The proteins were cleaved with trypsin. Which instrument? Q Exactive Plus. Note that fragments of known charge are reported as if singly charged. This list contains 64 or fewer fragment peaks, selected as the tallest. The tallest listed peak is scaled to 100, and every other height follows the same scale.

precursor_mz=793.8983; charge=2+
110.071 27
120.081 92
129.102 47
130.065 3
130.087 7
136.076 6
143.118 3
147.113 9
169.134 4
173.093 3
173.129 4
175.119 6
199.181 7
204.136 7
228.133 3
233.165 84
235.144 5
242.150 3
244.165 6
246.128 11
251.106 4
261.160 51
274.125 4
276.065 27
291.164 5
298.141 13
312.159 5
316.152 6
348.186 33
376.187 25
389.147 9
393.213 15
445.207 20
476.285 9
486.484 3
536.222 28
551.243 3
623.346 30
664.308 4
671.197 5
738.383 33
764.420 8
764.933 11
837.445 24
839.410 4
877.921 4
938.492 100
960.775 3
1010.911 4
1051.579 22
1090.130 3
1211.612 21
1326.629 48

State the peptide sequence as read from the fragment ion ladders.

Precursor (2+) at m/z 793.8983: neutral mass 1585.782 Da.

y series (read from the C-terminus; start 19.018, water plus a proton):
y1 147.113: +128.095 = K
y2 204.136: +57.023 = G
y3 291.164: +87.028 = S
y4 348.186: +57.022 = G
y5 476.285: +128.099 = K
y6 623.346: +147.061 = F
y7 738.383: +115.037 = D
y8 837.445: +99.062 = V
y9 938.492: +101.047 = T
y10 1051.579: +113.087 = L/I
y11 1211.612: +160.033 = C(+57.02)
y12 1326.629: +115.017 = D
How far from the last y ion to MH+? 260.16 = possibly F + L/I (order not shown)

b series, read from the N-terminus, starting from a proton (1.007):
b2 261.160: +260.153 = possibly F + L/I (order not shown)
b3 376.187: +115.027 = D
b4 536.222: +160.035 = C(+57.02)

That gives [260.153]DC(+57.02)LTVDFKGSGK; these steps do not settle the rest. Leu and Ile weigh the same, so both are written L.

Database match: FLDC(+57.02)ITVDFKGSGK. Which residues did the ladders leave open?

Gap 260.153 -> FL (260.152)
The peptide's calculated mass is 1585.781 Da.

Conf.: very strong, 99%
Peaks accounted for: 147.113 [y1+]; 204.136 [y2+]; 291.164 [y3+]; 348.186 [y4+]; 476.285 [y5+]; 623.346 [y6+]; 738.383 [y7+]; 837.445 [y8+]; 938.492 [y9+]; 1051.579 [y10+]; 1211.612 [y11+]; 1326.629 [y12+]; 261.160 [b2+]; 376.187 [b3+]; 536.222 [b4+]; 129.102 [y1-H2O+]; 130.087 [y1-NH3+]; 233.165 [a2+]; 276.065 [internal DC(+57.02)]; 298.141 [internal TVD-H2O]; 316.152 [internal TVD]; 389.147 [internal LDC(+57.02)]; 120.081 [imm(F)]